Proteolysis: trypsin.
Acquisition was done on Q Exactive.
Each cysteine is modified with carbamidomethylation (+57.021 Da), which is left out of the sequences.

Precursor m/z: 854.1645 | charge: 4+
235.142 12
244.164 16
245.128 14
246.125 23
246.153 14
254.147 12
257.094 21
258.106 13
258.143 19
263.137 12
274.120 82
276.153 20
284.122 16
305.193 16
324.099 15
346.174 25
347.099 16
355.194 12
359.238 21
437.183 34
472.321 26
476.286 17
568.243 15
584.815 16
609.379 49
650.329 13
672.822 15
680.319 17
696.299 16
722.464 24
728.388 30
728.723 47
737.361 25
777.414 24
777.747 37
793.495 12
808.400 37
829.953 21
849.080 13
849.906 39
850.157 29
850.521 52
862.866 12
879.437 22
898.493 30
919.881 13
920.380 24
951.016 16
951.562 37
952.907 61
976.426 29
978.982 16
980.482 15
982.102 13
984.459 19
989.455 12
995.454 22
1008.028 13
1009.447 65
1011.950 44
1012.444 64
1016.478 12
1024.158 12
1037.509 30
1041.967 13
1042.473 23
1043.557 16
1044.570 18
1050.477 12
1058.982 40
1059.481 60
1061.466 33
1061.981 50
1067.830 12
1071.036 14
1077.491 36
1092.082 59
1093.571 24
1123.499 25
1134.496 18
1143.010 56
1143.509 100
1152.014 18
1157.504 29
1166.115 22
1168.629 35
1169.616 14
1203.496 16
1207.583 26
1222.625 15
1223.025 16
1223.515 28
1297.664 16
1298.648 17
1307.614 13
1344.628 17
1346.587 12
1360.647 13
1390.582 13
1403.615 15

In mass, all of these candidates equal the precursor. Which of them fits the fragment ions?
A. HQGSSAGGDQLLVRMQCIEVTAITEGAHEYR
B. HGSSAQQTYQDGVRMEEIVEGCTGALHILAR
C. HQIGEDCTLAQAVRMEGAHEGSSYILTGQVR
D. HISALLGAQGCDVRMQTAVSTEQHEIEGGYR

Option B, HGSSAQQTYQDGVRMEEIVEGCTGALHILAR.

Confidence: very strong, 99%
Fragment ions: 246.153 (y2), 359.238 (y3), 472.321 (y4), 609.379 (y5), 305.193 (y5^2+), 722.464 (y6), 793.495 (y7), 850.521 (y8), 951.562 (y9), 476.286 (y9^2+), 1168.629 (y11), 584.815 (y11^2+), 1297.664 (y12), 568.243 (b6), 696.299 (b7), 1203.496 (b11), 952.907 (b17^2+), 1009.447 (b18^2+), 1058.982 (b19^2+), 1123.499 (b20^2+), 1152.014 (b21^2+), 1346.587 (b25^2+), 1093.571 (y10-H2O), 1050.477 (b19-NH3^2+), 1143.010 (b21-H2O^2+), 1143.509 (b21-NH3^2+), 1223.025 (b22-H2O^2+), 1223.515 (b22-NH3^2+), 849.906 (p-NH3^4+), 347.099 (int EGC), 850.157 (p-NH3^4+ isotope), 1059.481 (b19^2+ isotope)